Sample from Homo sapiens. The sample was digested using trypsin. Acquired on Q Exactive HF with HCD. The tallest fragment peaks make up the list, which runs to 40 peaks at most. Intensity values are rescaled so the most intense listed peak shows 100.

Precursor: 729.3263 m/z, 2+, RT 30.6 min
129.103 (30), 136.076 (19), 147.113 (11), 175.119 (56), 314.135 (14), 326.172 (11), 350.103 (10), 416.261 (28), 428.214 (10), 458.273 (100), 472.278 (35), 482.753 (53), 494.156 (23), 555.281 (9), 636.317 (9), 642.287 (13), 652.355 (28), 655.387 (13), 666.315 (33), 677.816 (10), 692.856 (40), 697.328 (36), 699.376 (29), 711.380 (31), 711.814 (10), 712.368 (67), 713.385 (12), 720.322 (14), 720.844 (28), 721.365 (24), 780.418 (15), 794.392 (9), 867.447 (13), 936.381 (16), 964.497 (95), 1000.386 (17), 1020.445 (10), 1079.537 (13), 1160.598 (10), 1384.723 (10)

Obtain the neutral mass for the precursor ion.
By the relation M = (m/z − 1.00728) × 2, M is 1456.638 Da.

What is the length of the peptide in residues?
A total of 14 residues.

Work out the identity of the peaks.
y1 (175.12); y4 (458.27); y5 (652.36); y7 (780.42); y8 (867.45); y9 (964.50); y9^2 (482.75); y10 (1079.54); b5 (494.16); b10 (1000.39); b10-64 (936.38); p-64^2 (697.33); p-18^2 (720.32); int(SM(ox)D) (350.10)

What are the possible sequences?
SGSM(ox)DPSGAH(cam)PSVR
Estimated probability: 90%

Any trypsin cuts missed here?
None were missed.